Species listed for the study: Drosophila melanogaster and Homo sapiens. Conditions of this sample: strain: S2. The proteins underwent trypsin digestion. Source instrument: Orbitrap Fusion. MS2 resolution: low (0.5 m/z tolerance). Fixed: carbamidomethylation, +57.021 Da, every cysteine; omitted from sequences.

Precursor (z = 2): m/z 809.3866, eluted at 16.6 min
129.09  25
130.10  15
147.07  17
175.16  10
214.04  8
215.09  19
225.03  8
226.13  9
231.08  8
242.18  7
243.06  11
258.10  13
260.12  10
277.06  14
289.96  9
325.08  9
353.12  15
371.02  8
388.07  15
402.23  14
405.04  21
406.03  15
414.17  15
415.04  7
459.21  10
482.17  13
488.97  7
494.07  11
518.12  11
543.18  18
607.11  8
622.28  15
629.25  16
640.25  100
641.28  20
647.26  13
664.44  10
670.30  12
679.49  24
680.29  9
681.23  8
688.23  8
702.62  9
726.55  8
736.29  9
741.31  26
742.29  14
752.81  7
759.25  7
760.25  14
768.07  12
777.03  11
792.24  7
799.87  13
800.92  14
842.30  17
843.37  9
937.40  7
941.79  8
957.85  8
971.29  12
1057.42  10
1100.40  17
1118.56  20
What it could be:
1. ELQEM(+15.99)ETTPPEGIK	0.99
Elemental formula: C68H112N16O27S; Monoisotopic mass: 1616.7604 Da; Precursor error: -1.1 ppm; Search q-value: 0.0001; Protein match: Ubiquitin-conjugating enzyme E2 S (CG8188, Q9VX25); Protein's organism: Drosophila melanogaster
Fragment annotation: y_1-H2O+ 129.09, y_1+ 147.07, a_2+ 215.09, b_2-H2O+ 225.03, y_2-H2O+ 242.18, b_2+ 243.06, y_2+ 260.12, b_3-H2O+ 353.12, b_4-H2O+ 482.17, y_5+ 543.18, y_6-H2O+ 622.28, b_5-H2O+ 629.25, y_6+ 640.25, y_6+ 13C 641.28, b_5+ 647.26, y_12++ 688.23, y_7+ 741.31, y_7+ 13C 742.29, b_6-NH3+ 759.25, y_8+ 842.30, y_8+ 13C 843.37, y_9+ 971.29, b_9-H2O+ 1057.42, y_10-H2O+ 1100.40, y_10+ 1118.56